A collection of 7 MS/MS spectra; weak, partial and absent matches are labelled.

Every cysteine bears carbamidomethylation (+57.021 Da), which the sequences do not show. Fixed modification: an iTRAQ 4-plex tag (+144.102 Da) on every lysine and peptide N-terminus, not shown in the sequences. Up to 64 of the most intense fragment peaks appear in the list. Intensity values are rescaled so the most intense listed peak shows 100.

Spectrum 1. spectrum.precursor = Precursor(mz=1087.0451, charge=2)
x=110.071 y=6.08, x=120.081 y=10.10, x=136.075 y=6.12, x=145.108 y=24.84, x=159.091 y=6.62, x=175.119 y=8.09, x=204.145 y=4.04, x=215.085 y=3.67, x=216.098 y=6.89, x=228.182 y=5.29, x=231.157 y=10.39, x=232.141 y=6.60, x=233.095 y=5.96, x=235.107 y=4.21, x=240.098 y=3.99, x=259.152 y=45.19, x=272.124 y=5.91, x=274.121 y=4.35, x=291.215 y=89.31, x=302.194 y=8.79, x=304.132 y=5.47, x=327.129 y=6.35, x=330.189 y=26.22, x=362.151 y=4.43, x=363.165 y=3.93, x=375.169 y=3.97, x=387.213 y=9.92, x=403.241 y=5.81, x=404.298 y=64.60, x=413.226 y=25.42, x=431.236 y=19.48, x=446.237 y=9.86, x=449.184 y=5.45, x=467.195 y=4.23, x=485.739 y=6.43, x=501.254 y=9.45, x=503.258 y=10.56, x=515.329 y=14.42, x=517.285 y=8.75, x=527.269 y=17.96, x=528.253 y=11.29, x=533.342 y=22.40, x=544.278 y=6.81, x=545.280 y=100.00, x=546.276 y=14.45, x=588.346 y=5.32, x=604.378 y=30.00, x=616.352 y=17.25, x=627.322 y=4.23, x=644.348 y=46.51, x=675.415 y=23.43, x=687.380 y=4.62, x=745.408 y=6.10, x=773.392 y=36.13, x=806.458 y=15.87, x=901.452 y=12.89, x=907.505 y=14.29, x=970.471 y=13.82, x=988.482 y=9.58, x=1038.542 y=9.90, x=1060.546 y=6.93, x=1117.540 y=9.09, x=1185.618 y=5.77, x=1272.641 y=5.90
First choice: NATNVEQSFMTMAAEIK, near certain
Molecular formula: C87[13C]6H153N23[15N]2O30S2; Calculated mass: 2172.0799 Da; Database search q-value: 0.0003
Fragment annotation: {"120.081": "imm F", "145.108": "tag ion", "215.085": "int. MT-18", "216.098": "int. TN", "231.157": "a1", "233.095": "int. MT", "235.107": "int. SF", "259.152": "b1", "272.124": "int. AAE", "274.121": "int. MAA", "291.215": "y1", "302.194": "a2", "304.132": "int. TMA", "330.189": "b2", "363.165": "int. QSF", "375.169": "int. TMAA", "403.241": "a3", "404.298": "y2", "413.226": "b3-18", "431.236": "b3", "467.195": "int. SFMT", "515.329": "y3-18", "517.285": "a4", "527.269": "b4-18", "528.253": "b4-17", "533.342": "y3", "545.280": "b4", "604.378": "y4", "616.352": "a5", "627.322": "b5-17", "644.348": "b5", "675.415": "y5", "773.392": "b6", "806.458": "y6", "901.452": "b7", "907.505": "y7", "970.471": "b8-18", "988.482": "b8", "1038.542": "y8", "1117.540": "b9-18", "1185.618": "y9", "1272.641": "y10"}

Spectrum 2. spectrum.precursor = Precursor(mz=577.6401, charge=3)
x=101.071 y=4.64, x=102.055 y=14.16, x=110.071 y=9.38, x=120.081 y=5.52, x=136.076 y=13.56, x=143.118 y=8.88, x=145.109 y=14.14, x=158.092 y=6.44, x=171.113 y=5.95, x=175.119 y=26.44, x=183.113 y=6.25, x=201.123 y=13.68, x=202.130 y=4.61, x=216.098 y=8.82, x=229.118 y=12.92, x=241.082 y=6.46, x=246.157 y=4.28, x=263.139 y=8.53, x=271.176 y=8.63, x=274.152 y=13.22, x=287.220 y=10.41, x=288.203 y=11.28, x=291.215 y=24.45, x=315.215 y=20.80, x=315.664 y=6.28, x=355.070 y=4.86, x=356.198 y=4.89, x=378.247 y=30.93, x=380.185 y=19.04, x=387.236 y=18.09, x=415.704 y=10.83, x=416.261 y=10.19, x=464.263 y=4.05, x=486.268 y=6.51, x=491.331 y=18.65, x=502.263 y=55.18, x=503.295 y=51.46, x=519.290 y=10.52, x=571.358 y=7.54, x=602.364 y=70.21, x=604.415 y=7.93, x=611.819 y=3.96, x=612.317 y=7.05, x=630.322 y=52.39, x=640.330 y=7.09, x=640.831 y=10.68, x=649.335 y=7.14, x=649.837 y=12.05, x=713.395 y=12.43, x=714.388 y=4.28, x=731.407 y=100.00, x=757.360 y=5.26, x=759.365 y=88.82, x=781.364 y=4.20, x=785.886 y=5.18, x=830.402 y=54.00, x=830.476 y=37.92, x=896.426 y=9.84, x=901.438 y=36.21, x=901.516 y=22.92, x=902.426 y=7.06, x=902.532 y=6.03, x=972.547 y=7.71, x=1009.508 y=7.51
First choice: EIDQEAAVEVSQLR, near certain
Molecular formula: C70[13C]3H123N20[15N]O27; Calculated mass: 1729.8968 Da; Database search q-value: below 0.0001
Fragment annotation: {"101.071": "imm Q", "102.055": "imm E", "143.118": "int. AV-28", "145.109": "tag ion", "158.092": "y1-17", "171.113": "int. AV", "175.119": "y1", "201.123": "int. ID-28", "216.098": "int. SQ", "229.118": "int. ID", "246.157": "a1", "271.176": "y2-17", "274.152": "b1", "288.203": "y2", "387.236": "b2", "416.261": "y3", "486.268": "y4-17", "502.263": "b3", "503.295": "y4", "602.364": "y5", "612.317": "b4-18", "630.322": "b4", "713.395": "y6-18", "731.407": "y6", "759.365": "b5", "830.402": "b6", "830.476": "y7", "901.438": "b7", "901.516": "y8", "972.547": "y9"}

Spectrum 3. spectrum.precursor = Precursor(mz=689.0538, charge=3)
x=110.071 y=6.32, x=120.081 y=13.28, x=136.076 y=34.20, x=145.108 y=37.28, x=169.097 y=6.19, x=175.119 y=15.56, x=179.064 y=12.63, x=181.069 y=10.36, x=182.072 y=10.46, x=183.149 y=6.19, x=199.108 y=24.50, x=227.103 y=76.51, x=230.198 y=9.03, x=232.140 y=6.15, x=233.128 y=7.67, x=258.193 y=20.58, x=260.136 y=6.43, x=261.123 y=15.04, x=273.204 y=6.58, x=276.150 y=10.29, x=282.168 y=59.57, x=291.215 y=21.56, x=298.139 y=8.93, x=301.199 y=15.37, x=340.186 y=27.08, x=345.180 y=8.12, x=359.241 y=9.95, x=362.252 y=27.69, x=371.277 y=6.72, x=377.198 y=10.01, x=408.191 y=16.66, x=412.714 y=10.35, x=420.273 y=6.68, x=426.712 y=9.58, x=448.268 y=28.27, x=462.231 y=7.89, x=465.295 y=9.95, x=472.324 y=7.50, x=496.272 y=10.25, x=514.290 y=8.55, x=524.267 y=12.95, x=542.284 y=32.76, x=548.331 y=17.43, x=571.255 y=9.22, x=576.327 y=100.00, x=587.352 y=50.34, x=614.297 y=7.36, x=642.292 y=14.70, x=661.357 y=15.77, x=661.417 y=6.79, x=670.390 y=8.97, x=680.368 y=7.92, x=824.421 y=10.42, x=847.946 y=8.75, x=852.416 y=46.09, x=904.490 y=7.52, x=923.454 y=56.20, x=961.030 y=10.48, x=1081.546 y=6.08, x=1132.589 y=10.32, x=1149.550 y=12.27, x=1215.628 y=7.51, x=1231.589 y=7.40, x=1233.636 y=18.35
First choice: LIVNLMRPLAYCDAK, likely
Fragment annotation: {"136.076": "imm Y", "145.108": "tag ion", "230.198": "a1", "258.193": "b1", "273.204": "y1-18", "291.215": "y1", "362.252": "y2", "371.277": "b2", "847.946": "y13^2+", "904.490": "y14^2+", "1081.546": "y8"}

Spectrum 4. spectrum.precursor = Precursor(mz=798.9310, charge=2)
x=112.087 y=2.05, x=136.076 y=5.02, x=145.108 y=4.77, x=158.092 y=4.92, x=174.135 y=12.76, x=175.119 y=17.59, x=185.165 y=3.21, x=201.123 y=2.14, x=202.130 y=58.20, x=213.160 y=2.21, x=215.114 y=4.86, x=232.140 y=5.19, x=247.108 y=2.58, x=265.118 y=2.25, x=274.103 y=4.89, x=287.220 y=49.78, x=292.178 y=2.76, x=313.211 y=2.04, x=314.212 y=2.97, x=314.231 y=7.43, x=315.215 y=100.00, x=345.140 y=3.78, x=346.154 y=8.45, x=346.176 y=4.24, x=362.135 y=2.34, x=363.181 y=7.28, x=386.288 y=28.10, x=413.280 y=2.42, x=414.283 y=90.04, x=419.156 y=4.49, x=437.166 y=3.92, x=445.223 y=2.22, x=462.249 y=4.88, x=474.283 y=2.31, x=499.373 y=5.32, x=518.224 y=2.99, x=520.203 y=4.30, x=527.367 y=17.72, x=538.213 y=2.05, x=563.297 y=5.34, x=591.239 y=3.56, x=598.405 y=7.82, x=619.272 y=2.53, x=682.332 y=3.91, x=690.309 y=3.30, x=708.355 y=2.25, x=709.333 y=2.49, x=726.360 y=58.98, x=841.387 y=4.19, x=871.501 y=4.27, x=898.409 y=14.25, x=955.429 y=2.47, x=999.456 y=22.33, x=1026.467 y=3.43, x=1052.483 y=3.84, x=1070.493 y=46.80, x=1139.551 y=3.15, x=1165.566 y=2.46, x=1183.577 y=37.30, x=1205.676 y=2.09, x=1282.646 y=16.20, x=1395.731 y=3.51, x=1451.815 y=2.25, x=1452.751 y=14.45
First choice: GIVIATGDYTVMGR, near certain
Molecular formula: C67[13C]3H117N18[15N]O21S; Calculated mass: 1595.8463 Da; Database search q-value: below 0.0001
Fragment annotation: {"112.087": "imm R-17", "136.076": "imm Y", "145.108": "tag ion", "158.092": "y1-17", "174.135": "a1", "175.119": "y1", "185.165": "int. IV-28", "201.123": "int. TV", "202.130": "b1", "213.160": "int. IV", "215.114": "y2-17", "232.140": "y2", "247.108": "int. YT-18", "265.118": "int. YT", "274.103": "int. TGD", "287.220": "a2", "315.215": "b2", "345.140": "int. ATGD", "346.154": "y3-17", "363.181": "y3", "386.288": "a3", "414.283": "b3", "437.166": "int. TGDY", "445.223": "y4-17", "462.249": "y4", "499.373": "a4", "527.367": "b4", "563.297": "y5", "598.405": "b5", "708.355": "y6-18", "709.333": "y6-17", "726.360": "y6", "841.387": "y7", "871.501": "b8", "898.409": "y8", "999.456": "y9", "1052.483": "y10-18", "1070.493": "y10", "1165.566": "y11-18", "1183.577": "y11", "1282.646": "y12", "1395.731": "y13"}

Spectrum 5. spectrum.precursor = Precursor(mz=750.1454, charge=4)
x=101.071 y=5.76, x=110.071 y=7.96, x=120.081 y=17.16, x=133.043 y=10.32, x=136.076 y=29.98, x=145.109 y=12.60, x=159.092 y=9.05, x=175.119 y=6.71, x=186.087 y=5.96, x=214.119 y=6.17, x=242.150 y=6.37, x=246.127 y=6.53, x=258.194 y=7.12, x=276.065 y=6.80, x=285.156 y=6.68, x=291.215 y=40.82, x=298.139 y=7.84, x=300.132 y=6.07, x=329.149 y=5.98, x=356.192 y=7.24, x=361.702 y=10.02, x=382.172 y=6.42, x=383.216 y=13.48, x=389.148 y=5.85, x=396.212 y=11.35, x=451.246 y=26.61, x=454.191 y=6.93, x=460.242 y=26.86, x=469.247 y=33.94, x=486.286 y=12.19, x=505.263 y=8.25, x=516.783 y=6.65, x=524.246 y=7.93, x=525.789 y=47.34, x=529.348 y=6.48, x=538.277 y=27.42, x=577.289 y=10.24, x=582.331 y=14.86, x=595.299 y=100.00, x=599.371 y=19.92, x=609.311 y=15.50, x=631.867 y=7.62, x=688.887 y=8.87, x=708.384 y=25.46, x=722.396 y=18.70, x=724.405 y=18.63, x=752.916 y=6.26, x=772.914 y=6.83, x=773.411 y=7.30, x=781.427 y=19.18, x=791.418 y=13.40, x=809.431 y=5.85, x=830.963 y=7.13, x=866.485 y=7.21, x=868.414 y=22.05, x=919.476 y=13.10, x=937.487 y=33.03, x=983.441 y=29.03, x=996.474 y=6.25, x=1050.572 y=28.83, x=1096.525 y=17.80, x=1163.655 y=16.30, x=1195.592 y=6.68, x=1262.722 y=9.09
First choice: HTPELSQLIVNAGGVAAVIDCIGSCK, near certain
Molecular formula: C123[13C]6H217N35[15N]2O40S2; Calculated mass: 2996.5667 Da; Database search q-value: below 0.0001
Fragment annotation: {"101.071": "imm Q", "110.071": "imm H", "133.043": "imm C(cam)", "145.109": "tag ion", "186.087": "int. NA", "214.119": "int. VN", "242.150": "int. QL", "276.065": "int. DC", "285.156": "int. VNA", "291.215": "y1", "300.132": "int. NAGG", "361.702": "b5^2+", "383.216": "b2", "389.148": "int. IDC", "396.212": "b6-18^2+", "451.246": "y2", "460.242": "b7-18^2+", "469.247": "b7^2+", "516.783": "b8-18^2+", "525.789": "b8^2+", "538.277": "y3", "577.289": "y4-18", "582.331": "b9^2+", "595.299": "y4", "609.311": "b4", "631.867": "b10^2+", "688.887": "b11^2+", "708.384": "y5", "722.396": "b5", "724.405": "b12^2+", "752.916": "b13^2+", "772.914": "b14-17^2+", "773.411": "b14-17^2+ iso1", "781.427": "b14^2+", "791.418": "b6-18", "809.431": "b6", "830.963": "b15^2+", "866.485": "b16^2+", "868.414": "y6", "919.476": "b7-18", "937.487": "b7", "983.441": "y7", "1050.572": "b8", "1096.525": "y8", "1163.655": "b9", "1195.592": "y9", "1262.722": "b10"}

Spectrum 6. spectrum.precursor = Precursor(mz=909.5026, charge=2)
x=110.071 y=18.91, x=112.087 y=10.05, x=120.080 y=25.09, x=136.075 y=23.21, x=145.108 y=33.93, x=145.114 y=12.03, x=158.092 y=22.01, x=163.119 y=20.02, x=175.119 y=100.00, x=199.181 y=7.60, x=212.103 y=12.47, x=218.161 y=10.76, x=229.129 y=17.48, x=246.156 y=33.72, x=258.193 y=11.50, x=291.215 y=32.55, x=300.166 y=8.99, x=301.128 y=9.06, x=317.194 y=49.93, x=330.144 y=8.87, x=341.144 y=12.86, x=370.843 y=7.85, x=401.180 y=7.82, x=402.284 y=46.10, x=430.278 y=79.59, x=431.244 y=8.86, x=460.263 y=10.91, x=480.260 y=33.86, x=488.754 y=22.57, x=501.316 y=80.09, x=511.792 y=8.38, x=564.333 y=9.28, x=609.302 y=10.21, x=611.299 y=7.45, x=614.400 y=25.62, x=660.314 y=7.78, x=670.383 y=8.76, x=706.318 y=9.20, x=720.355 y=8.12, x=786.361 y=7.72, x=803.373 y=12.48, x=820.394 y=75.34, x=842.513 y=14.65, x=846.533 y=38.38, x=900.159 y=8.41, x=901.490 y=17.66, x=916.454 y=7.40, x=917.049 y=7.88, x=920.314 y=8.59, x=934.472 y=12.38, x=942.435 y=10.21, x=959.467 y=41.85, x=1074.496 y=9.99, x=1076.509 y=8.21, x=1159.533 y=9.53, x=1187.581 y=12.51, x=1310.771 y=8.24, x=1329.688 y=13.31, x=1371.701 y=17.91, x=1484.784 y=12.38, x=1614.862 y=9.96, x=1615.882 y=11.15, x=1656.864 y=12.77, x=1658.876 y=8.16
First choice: TALALLDRPNEYAAR, near certain
Molecular formula: C77[13C]3H132N23[15N]O24; Calculated mass: 1816.9917 Da; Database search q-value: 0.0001
Fragment annotation: {"112.087": "imm R-17", "136.075": "imm Y", "145.108": "tag ion", "158.092": "y1-17", "175.119": "y1", "212.103": "int. PN", "218.161": "a1", "229.129": "y2-17", "246.156": "b1", "300.166": "y3-17", "317.194": "b2", "341.144": "int. PNE", "402.284": "a3", "430.278": "b3", "480.260": "y4", "488.754": "y8^2+", "501.316": "b4", "609.302": "y5", "614.400": "b5", "706.318": "y6-17", "803.373": "y7-17", "820.394": "y7", "842.513": "b7", "959.467": "y8-17", "1074.496": "y9-17", "1187.581": "y10-17", "1371.701": "y12-17", "1484.784": "b12-17"}

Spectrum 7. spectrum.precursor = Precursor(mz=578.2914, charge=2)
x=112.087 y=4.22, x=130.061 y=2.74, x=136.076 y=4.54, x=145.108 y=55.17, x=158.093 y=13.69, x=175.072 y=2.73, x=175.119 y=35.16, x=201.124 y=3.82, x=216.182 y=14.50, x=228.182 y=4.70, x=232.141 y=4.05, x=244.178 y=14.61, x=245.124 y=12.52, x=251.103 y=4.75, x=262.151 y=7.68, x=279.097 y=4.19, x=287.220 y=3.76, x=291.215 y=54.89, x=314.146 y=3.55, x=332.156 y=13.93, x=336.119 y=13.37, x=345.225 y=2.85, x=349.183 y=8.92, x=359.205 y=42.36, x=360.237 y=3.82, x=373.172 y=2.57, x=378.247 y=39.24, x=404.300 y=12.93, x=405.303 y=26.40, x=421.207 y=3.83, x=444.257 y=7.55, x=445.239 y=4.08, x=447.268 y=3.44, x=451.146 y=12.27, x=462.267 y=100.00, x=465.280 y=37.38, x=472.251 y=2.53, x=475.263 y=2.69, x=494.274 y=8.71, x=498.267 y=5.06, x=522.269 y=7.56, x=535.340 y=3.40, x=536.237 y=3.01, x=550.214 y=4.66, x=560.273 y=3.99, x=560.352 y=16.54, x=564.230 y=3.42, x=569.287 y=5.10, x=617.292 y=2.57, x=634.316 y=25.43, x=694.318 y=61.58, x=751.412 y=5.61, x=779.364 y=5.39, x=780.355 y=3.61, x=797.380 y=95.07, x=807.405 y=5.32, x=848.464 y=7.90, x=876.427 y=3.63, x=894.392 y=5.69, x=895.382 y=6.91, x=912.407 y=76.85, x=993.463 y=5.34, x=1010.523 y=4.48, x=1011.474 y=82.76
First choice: VDYGDISSR, near certain
Molecular formula: C46[13C]3H78N13[15N]O18; Calculated mass: 1154.5690 Da; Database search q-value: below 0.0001
Fragment annotation: {"112.087": "imm R-17", "136.076": "imm Y", "145.108": "tag ion", "158.093": "y1-17", "175.072": "int. SS", "175.119": "y1", "201.124": "int. IS", "216.182": "a1", "244.178": "b1", "245.124": "y2-17", "251.103": "int. DY-28", "262.151": "y2", "279.097": "int. DY", "332.156": "y3-17", "336.119": "int. DYG", "349.183": "y3", "359.205": "b2", "373.172": "int. GDIS", "444.257": "y4-18", "445.239": "y4-17", "451.146": "int. DYGD", "462.267": "y4", "494.274": "a3", "522.269": "b3", "560.273": "y5-17", "569.287": "precursor-18^2+", "617.292": "y6-17", "634.316": "y6", "694.318": "b5", "779.364": "y7-18", "780.355": "y7-17", "797.380": "y7", "807.405": "b6", "876.427": "b7-18", "894.392": "y8-18", "895.382": "y8-17", "912.407": "y8"}

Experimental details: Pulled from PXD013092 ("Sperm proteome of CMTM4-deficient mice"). Derived from Mus musculus. Experimental condition: material: sperm; itraq mix: Cmtm4 knockout and wild type. enzyme=trypsin. The instrument was Q Exactive.